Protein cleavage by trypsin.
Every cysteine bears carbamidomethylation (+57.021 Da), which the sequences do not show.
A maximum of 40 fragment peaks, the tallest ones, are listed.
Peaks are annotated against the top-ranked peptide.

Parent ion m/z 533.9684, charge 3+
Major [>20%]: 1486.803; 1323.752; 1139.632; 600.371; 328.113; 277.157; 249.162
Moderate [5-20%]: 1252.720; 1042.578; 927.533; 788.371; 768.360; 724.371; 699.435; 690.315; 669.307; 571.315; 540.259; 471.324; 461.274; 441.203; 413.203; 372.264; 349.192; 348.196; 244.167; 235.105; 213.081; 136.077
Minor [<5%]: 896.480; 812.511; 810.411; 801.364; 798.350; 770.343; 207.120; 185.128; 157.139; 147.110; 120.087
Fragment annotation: immonium Y 136.077, y(1) 147.110, internal-AL 185.128, internal-YA 235.105, y(2) 244.167, a(2) 249.162, b(2) 277.157, internal-PDD 328.113, b(3) 348.196, y(3) 372.264, internal-LPDD 441.203, b(4) 461.274, y(4) 471.324, internal-PDDLV 540.259, y(5) 600.371, internal-PDDLVE 669.307, y(6) 699.435, b(7)-H2O 770.343, b(7) 788.371, y(7) 812.511, y(8) 927.533, y(9) 1042.578, y(10) 1139.632, y(11) 1252.720, y(12) 1323.752, y(13) 1486.803
Sequence: IYALPDDLVEVKPK (0.99)
Mods: none
Calculated monoisotopic mass: 1598.8920 Da
Neutral mass: 1598.883 Da
Order not shown by the fragments: none